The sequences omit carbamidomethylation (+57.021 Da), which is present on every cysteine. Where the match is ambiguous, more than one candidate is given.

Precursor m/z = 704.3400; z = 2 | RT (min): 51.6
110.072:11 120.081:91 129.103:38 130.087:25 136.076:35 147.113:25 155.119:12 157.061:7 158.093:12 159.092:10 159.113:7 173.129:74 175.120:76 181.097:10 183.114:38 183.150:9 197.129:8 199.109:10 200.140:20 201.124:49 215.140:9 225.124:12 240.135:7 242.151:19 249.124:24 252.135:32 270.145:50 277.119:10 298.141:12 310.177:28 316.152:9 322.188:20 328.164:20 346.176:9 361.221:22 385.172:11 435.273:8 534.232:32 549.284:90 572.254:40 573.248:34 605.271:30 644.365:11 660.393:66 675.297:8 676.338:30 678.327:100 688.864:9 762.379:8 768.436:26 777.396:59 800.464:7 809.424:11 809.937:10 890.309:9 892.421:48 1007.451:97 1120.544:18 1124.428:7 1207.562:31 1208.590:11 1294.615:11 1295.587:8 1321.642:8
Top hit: LSSLDDVEGMSVR
P(correct): 90%
Other contenders: none in contention
Molecular formula: C57H98N16O23S; Monoisotopic mass: 1406.6711 Da; Error: -4.0 ppm; Explained intensity: 46%; Bond coverage: 9 of 12; From protein: E3 ubiquitin-protein ligase RNF34 (RNF34, Q969K3); Taxon: Homo sapiens; Measured neutral mass: 1406.665 Da
Assignments:
mz,ion
158.093,y1-NH3
173.129,a2
175.120,y1
183.114,b2-H2O
201.124,b2
270.145,b3-H2O
298.141,int. SLD-H2O
316.152,int. SLD
361.221,y3
549.284,y5
678.327,y6
777.396,y7
892.421,y8
1007.451,y9
1120.544,y10
1207.562,y11

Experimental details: The material is from Homo sapiens. The method of fragmentation was HCD.